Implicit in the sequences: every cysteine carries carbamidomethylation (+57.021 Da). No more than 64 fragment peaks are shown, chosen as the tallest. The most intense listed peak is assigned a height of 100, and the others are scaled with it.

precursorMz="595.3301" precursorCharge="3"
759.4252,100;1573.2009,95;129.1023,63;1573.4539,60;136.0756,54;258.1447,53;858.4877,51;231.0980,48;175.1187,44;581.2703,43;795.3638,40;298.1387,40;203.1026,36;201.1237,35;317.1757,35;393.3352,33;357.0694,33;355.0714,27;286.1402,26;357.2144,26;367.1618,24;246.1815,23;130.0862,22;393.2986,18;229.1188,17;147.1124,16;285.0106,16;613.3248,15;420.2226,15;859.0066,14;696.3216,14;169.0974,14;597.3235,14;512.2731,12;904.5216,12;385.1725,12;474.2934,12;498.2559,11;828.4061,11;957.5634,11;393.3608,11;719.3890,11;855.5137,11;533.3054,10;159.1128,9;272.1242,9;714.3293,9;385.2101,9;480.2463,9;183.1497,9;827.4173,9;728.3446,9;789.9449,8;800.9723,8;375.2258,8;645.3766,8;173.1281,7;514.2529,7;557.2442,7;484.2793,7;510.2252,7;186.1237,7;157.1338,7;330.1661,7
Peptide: TEVPAESIVVGDIVEVK [almost certain]
Formula: C79H134N18O28
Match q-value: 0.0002
Protein match: Sodium/potassium-transporting ATPase subunit alpha (G4VGA5)
Protein positions: 172-188
Organism: Schistosoma mansoni
Precursor neutral mass: 1782.968 Da
Order taken from the database: T1-E2, P4-A5, E6-S7, G11-I13
Fragment annotation:
mz,ion
129.1023,y1-H2O
130.0862,y1-NH3
147.1124,y1
203.1026,a2
231.0980,b2
246.1815,y2
272.1242,internal VGD
286.1402,internal GDI
298.1387,internal PAE
330.1661,b3
357.2144,y3-H2O
375.2258,y3
385.1725,internal PAES
385.2101,internal VGDI
474.2934,y4
480.2463,b5-H2O
498.2559,b5
597.3235,internal PAESIV
696.3216,b7-H2O
714.3293,b7
719.3890,y14-NH3++
759.4252,y7
827.4173,b8
858.4877,y8
957.5634,y9

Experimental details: The specimen is from Schistosoma mansoni. Experimental condition: material: esophageal fragment; time: adult, 45 days after mouse infection. Digestion was done with trypsin.